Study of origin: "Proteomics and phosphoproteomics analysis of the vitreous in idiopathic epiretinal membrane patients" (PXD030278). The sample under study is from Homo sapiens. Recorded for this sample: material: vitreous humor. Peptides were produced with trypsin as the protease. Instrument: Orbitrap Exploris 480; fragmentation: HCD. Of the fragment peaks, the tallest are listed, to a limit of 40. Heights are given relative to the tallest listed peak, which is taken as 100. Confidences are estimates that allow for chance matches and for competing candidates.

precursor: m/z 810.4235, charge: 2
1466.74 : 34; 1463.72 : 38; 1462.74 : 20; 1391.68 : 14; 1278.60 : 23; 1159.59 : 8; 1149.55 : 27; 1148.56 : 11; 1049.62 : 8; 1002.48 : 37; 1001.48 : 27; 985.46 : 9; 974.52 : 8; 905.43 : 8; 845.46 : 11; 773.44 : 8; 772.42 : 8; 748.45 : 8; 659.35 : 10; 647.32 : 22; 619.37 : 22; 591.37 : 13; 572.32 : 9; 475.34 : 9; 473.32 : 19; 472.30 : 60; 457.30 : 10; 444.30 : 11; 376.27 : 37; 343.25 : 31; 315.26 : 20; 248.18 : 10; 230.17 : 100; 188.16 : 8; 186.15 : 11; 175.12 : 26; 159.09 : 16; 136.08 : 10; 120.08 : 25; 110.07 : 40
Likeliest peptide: [TMT6plex]-LEFPGAEGQWTR
Assignment confidence: 99%
Not ruled out: nothing close
Matched intensity: 47%
Source protein: Neurexin-1 (NRXN1, Q9ULB1)
Protein positions: 31-42
Protein's organism: Homo sapiens
Precursor neutral mass: 1618.832 Da
Identified fragments: 175.12 is y1 +R | 647.32 is y5 | 1001.48 is y9 | 1148.56 is y10 +F | 343.25 is b1 +[TMT6plex]-L | 472.30 is b2 +E | 619.37 is b3 +F | 773.44 is b5 +PG | 315.26 is a1 | 444.30 is a2 | 591.37 is a3 | 120.08 is imm. F | 159.09 is imm. W | 230.17 is cleaved tag